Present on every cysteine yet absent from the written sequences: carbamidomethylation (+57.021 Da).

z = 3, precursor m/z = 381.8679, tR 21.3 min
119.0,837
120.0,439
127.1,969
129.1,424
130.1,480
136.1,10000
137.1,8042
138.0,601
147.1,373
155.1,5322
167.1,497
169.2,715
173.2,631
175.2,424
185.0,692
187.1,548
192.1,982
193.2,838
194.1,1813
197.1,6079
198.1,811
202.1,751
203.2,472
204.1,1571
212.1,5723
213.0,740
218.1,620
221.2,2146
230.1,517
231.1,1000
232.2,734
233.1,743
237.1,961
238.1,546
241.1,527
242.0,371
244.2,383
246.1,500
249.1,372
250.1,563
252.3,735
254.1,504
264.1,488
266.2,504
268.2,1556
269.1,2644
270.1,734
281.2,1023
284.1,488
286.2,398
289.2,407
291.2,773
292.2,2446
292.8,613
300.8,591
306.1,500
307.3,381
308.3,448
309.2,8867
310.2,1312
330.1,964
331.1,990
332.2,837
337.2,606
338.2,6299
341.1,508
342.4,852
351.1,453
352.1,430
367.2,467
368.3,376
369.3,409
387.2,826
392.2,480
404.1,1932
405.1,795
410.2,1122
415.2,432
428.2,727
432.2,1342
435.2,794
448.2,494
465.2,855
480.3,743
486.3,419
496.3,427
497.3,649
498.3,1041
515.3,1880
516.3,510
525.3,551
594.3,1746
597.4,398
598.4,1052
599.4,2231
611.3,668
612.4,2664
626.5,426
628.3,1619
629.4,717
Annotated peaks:
b2	281.2
b3	338.2
y7 2+	404.1
y3-H2O	410.2
y3	428.2
y8 2+	432.2
b4	435.2
y4-NH3	498.3
y4 or y9 2+	515.3
y5	612.4
Top candidate: NR[Label:13C(6)15N(4)]GPPPSWGR[Label:13C(6)15N(4)] - confident
Modified residues: a heavy SILAC label on R2 and a heavy SILAC label on R10
Elemental formula: C37[13C]12H74N10[15N]8O13
Intensity explained: 15%
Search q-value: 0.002
From protein: Serine/arginine-rich splicing factor 3 (SRSF3, P84103)
Residues: 89-98
Protein's organism: Homo sapiens
Neutral mass: 1142.582 Da

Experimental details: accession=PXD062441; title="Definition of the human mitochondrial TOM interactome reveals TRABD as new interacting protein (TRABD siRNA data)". The sample was prepared from Homo sapiens. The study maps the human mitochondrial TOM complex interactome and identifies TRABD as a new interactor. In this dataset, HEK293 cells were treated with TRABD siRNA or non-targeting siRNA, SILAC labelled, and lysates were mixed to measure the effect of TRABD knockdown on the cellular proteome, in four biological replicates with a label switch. Experimental condition: strain: HEK293 Flp-In T-REx; material: whole cell lysate; medium: SILAC DMEM high glucose with 10% dialyzed FBS; time: 72 h after siRNA transfection; silac mix: TRABD siRNA versus non-targeting siRNA. For digestion, trypsin was used. Measured on Orbitrap Ascend (HCD). Fragment masses are of low resolution, good to about 0.5 m/z.